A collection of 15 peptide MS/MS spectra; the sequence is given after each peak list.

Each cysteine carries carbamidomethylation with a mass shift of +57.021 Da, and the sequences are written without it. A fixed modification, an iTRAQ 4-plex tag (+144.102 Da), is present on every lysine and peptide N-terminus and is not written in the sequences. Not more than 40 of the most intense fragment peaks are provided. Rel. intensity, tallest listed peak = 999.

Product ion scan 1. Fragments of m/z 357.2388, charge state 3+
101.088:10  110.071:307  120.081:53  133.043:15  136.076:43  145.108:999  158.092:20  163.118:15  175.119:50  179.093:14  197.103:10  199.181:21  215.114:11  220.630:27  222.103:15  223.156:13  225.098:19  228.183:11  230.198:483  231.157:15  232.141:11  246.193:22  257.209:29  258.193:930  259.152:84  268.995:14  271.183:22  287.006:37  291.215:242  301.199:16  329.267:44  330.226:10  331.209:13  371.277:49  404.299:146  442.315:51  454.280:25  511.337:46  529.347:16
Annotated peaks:
tag ion	145.108
b1+	258.193
a1+	230.198
imm. H	110.071
y1+	291.215
y2+	404.299
b3+	442.315
b2+	371.277
b4-H2O+	511.337
y3++	271.183
internal-SH	225.098
b4+	529.347
internal-SH-CO	197.103
Top candidate: LLASHLK (almost certain, 99%)

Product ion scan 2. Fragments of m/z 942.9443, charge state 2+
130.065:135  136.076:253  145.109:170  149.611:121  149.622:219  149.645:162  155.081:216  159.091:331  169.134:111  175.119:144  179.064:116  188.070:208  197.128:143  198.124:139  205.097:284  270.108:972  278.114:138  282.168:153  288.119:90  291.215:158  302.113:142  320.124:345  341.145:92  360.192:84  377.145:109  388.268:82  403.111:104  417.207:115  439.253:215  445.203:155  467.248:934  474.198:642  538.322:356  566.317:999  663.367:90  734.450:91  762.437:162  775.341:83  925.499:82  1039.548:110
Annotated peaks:
b4+	566.317
internal-PGD	270.108
b3+	467.248
y4+	474.198
a4+	538.322
y2+	320.124
imm. W	159.091
y1+	205.097
imm. Y	136.076
internal-PG	155.081
a3+	439.253
tag ion	145.109
b6+	762.437
b1+	282.168
internal-VP	197.128
y2-H2O+	302.113
internal-YN	278.114
internal-VP-CO	169.134
b8+	1039.548
y3+	377.145
internal-DAPG	341.145
b5+	663.367
internal-PVY	360.192
internal-PVYNWD	775.341
b7+	925.499
Top candidate: HGQVPVYNWDAPGDW (almost certain, 99%)

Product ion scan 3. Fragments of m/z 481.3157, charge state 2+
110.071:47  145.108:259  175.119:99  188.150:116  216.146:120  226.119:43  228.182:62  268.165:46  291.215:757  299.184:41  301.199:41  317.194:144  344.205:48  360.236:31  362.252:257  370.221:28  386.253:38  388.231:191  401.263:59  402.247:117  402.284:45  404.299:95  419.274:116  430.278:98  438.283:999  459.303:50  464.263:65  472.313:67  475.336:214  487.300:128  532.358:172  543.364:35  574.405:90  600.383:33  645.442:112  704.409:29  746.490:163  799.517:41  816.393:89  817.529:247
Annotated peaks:
y1+	291.215
tag ion	145.108
y2+	362.252
y3+	475.336
b3+	388.231
y6+	746.490
b2+	317.194
b4+	487.300
b1+	216.146
a1+	188.150
y5+	645.442
y4+	574.405
p-H2O++	472.313
a4+	459.303
b2-H2O+	299.184
b5+	600.383
a3+	360.236
b3-H2O+	370.221
Top candidate: ATAVLAK (almost certain, 99%)

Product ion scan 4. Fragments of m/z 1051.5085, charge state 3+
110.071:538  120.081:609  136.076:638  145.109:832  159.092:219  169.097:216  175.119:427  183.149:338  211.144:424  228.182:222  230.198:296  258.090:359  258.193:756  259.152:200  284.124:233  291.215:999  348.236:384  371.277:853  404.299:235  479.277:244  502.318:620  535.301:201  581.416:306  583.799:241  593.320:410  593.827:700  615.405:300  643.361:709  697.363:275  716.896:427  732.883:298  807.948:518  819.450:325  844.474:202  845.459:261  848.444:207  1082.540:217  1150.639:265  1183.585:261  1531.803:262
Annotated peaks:
b2+	371.277
tag ion	145.109
b1+	258.193
b3+	502.318
imm. F	120.081
y1+	175.119
y8+	819.450
b4+	615.405
a1+	230.198
y11+	1150.639
internal-PAD	284.124
b7+	844.474
Top candidate: IIMIGDGATDMEACPPADAFIGFGGNVIR (highly likely, 90%)

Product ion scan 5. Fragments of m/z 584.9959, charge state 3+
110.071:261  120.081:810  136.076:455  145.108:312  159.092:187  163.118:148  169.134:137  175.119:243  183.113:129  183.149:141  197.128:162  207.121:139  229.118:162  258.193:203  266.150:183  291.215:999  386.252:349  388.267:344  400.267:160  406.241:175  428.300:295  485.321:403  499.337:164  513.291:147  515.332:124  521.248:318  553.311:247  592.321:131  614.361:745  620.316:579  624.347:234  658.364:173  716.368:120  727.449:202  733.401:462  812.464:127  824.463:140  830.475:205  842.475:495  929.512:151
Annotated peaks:
y1+	291.215
imm. F	120.081
b4+	620.316
b5+	733.401
b3+	521.248
tag ion	145.108
y3+	553.311
y4+	624.347
y2+	406.241
y6+	824.463
a4+	592.321
b5-NH3+	716.368
Top candidate: FDNVLPVSLAFDK (almost certain, 99%)

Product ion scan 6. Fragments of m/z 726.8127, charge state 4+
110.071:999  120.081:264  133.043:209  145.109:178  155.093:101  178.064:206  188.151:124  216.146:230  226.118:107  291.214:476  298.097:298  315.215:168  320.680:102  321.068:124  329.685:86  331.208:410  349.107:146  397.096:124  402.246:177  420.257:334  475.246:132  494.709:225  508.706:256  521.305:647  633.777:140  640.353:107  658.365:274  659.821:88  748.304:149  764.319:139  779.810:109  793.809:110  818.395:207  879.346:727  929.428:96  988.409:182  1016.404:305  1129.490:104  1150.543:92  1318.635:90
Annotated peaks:
imm. H	110.071
b6+	879.346
y3+	521.305
y1+	291.214
y2+	420.257
b7+	1016.404
internal-HC	298.097
y4+	658.365
imm. F	120.081
b7++	508.706
b1+	216.146
imm. C(cam)	133.043
y5+	818.395
a7+	988.409
tag ion	145.109
y2-H2O+	402.246
b2+	315.215
b9++	633.777
b5+	764.319
b3+	475.246
internal-CC	321.068
a1+	188.151
b11++	793.809
internal-PAG	226.118
y4-H2O+	640.353
b8+	1129.490
y4-H2O++	320.680
y6-NH3+	929.428
y8+	1150.543
y10+	1318.635
y10++	659.821
y4++	329.685
Top candidate: AVCCEDHIHCCPAGFQCHTEK (almost certain, 99%)

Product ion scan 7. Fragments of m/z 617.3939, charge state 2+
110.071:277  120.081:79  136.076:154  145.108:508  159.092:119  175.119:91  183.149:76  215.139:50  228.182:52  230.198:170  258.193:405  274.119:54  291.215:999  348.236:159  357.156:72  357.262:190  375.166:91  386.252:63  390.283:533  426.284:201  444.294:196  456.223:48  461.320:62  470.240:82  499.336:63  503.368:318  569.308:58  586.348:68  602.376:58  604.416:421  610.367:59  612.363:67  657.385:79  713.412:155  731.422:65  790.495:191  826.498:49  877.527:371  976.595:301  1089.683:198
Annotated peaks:
y1+	291.215
y2+	390.283
tag ion	145.108
y4+	604.416
b1+	258.193
y6+	877.527
y3+	503.368
y7+	976.595
b3-H2O+	426.284
b3+	444.294
y5+	790.495
b2+	357.262
a1+	230.198
b5-H2O+	713.412
imm. W	159.092
internal-SWT	375.166
internal-SWT-H2O	357.156
b4-H2O+	612.363
b5+	731.422
internal-SW	274.119
internal-TL	215.139
b6-H2O+	826.498
Top candidate: IVSWTLVK (almost certain, 99%)

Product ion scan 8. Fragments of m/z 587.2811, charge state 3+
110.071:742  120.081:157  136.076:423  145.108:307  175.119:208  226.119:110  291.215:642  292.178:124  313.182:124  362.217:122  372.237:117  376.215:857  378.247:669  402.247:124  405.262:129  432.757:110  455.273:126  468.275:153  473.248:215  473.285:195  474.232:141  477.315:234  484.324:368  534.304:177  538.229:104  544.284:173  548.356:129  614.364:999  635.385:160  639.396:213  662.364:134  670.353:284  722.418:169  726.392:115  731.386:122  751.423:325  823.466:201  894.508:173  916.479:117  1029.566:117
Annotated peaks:
imm. Y	136.076
tag ion	145.108
y6-CH4SO+	670.353
y1+	175.119
b3+	534.304
imm. F	120.081
y4-CH4SO+	474.232
b4+	662.364
b2+	405.262
b1+	292.178
b5-H2O+	731.386
y4+	538.229
Top candidate: FIEQSYNPVSEM(+15.99)R (highly likely, 90%)

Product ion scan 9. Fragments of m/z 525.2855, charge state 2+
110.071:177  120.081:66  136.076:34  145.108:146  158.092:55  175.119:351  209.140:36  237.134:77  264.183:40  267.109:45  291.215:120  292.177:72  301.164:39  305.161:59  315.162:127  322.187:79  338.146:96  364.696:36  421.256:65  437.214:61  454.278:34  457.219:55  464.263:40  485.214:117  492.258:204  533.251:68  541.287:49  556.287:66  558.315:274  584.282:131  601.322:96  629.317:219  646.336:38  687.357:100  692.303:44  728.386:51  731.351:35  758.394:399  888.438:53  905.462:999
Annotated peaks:
y6+	758.394
y1+	175.119
y4+	558.315
b4+	629.317
b3+	492.258
imm. H	110.071
tag ion	145.108
b4++	315.162
y5+	687.357
a4+	601.322
internal-AEH	338.146
y2+	322.187
internal-HV	237.134
b1+	292.177
imm. F	120.081
y3+	421.256
internal-AEHV	437.214
y2-NH3+	305.161
y1-NH3+	158.092
b5+	728.386
y4-NH3+	541.287
internal-EH	267.109
a1+	264.183
a3+	464.263
b5++	364.696
internal-HV-CO	209.140
Top candidate: FAEHVFR (almost certain, 99%)

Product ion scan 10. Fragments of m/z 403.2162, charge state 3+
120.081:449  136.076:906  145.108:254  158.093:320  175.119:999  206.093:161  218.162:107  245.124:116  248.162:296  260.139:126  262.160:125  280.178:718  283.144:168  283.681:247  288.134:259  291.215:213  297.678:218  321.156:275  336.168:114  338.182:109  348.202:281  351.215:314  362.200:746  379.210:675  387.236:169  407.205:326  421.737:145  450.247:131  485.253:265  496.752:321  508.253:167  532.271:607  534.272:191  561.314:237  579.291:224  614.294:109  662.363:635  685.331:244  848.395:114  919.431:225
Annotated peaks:
y4++	362.200
y7++	496.752
b4+	485.253
tag ion	145.108
y3++	297.678
y1+	291.215
b5+	614.294
Top candidate: APGDEM(+15.99)RK (almost certain, 98%)

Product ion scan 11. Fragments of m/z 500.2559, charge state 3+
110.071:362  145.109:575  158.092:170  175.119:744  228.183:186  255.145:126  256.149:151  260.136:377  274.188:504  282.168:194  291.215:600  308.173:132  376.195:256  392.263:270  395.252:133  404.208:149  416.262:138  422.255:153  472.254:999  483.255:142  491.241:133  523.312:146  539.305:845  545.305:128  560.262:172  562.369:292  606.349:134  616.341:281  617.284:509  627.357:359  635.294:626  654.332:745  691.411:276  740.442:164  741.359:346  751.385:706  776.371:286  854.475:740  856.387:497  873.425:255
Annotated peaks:
y5+	539.305
y6+	654.332
y1+	175.119
y7+	751.385
b5+	635.294
tag ion	145.109
b5-H2O+	617.284
imm. H	110.071
y7++	376.195
b4-H2O+	560.262
y1-NH3+	158.092
b2+	404.208
b3+	491.241
internal-GHI	308.173
Top candidate: MQSSGIPDGGHIR (almost certain, 99%)

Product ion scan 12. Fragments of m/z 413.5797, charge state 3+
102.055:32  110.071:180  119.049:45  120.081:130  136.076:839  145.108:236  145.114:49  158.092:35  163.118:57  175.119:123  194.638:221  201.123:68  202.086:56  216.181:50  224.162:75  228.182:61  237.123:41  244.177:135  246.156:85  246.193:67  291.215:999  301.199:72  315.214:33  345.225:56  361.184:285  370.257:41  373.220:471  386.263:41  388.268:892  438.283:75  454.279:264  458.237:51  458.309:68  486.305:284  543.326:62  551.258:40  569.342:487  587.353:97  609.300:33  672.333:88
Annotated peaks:
y1+	291.215
y2+	388.268
imm. Y	136.076
b4-H2O+	569.342
b2+	373.220
b3+	486.305
tag ion	145.108
y2++	194.638
b1+	244.177
b4+	587.353
a3+	458.309
a2+	345.225
a1+	216.181
y2-H2O+	370.257
imm. E	102.055
Top candidate: VEITYTPK (almost certain, 99%)

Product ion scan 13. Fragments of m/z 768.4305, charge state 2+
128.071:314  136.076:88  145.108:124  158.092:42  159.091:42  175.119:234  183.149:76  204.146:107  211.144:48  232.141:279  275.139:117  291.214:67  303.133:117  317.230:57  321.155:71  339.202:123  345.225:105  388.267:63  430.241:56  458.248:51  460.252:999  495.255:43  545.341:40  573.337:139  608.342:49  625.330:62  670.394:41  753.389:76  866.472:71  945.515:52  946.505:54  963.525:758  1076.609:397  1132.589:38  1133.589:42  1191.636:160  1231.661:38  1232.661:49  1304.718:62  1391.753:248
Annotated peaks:
b3+	460.252
y8+	963.525
y9+	1076.609
b1+	232.141
y1+	175.119
y10+	1191.636
b4+	573.337
tag ion	145.108
internal-PIQ	339.202
a1+	204.146
b2+	345.225
imm. Y	136.076
y6+	753.389
internal-LP-CO	183.149
y2-NH3+	321.155
y7+	866.472
y11+	1304.718
y5+	625.330
a2+	317.230
y8-NH3+	946.505
y8-H2O+	945.515
internal-LP	211.144
y1-NH3+	158.092
b5+	670.394
a4+	545.341
Top candidate: SIDLPIQSSLYR (almost certain, 99%)

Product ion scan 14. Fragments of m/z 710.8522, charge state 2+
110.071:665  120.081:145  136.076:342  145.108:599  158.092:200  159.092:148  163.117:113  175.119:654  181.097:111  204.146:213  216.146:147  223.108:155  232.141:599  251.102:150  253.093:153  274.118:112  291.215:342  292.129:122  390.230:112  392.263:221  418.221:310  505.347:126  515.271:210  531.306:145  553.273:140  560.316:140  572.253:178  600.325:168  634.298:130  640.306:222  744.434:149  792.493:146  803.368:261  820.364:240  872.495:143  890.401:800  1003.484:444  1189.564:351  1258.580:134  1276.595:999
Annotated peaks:
y7+	890.401
y1+	175.119
b1+	232.141
tag ion	145.108
y8+	1003.484
y9+	1189.564
imm. Y	136.076
b2+	418.221
y6+	803.368
y5+	640.306
a1+	204.146
y1-NH3+	158.092
b4-H2O+	600.325
internal-SY-CO	223.108
internal-SY	251.102
imm. W	159.092
b3+	531.306
y4+	553.273
internal-YQ	292.129
a2+	390.230
Top candidate: SWLSYSYQSR (almost certain, 99%)

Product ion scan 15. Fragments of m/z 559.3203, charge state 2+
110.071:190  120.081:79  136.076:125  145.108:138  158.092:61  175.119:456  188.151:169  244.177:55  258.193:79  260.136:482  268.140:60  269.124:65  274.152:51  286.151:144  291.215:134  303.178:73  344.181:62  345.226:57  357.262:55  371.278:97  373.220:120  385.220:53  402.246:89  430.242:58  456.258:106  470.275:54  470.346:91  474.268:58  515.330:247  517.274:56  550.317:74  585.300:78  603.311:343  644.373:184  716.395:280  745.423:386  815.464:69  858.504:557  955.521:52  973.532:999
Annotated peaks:
y7+	858.504
b1+	260.136
y1+	175.119
y6+	745.423
b4+	603.311
b5+	716.395
y4+	515.330
y5+	644.373
y2-NH3+	286.151
tag ion	145.108
b2+	373.220
b3-H2O+	456.258
y3+	402.246
b4-H2O+	585.300
p-H2O++	550.317
y2+	303.178
b6+	815.464
internal-LTE	344.181
y1-NH3+	158.092
b3+	474.268
a2+	345.226
y3-NH3+	385.220
Top candidate: DLTELVQR (almost certain, 99%)

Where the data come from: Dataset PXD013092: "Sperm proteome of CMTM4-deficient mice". Species of origin: Mus musculus. Sample details: material: sperm; itraq mix: Cmtm4 knockout and wild type. The protease here was trypsin. Note that the instrument was Q Exactive.